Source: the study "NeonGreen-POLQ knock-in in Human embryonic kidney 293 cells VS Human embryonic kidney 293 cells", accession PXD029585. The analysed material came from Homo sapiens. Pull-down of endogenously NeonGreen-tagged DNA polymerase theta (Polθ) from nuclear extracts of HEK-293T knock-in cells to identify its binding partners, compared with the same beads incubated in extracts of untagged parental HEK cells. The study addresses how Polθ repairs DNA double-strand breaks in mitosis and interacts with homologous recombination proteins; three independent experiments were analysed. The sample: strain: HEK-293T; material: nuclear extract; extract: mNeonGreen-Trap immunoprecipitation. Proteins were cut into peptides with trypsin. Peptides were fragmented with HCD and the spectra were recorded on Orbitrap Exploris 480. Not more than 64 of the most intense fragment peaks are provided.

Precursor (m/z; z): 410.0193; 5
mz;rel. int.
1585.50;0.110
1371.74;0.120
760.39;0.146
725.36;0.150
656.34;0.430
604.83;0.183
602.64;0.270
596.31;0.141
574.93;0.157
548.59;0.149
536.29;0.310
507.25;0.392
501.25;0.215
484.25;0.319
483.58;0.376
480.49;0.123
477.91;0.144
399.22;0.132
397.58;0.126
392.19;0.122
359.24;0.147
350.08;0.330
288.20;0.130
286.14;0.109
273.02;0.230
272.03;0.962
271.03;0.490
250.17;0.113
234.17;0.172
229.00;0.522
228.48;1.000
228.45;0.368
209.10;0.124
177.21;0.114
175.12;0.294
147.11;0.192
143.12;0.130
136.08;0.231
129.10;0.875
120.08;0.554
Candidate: LKDAVAHCHEAERNIALR
Conf.: good, 90%
Modified residues: none
Chemical formula: C86H144N30O26S
Precursor error: +0.6 ppm
Bonds covered: 8 of 17
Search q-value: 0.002
Precursor neutral mass: 2045.060 Da
Assigned peaks: 175.12 y1+, 288.20 y2+, 359.24 y3+, 483.58 y12+++, 507.25 y13+++, 536.29 y9++, 596.31 y10-NH3++, 604.83 y10++, 656.34 y11++, 760.39 y13++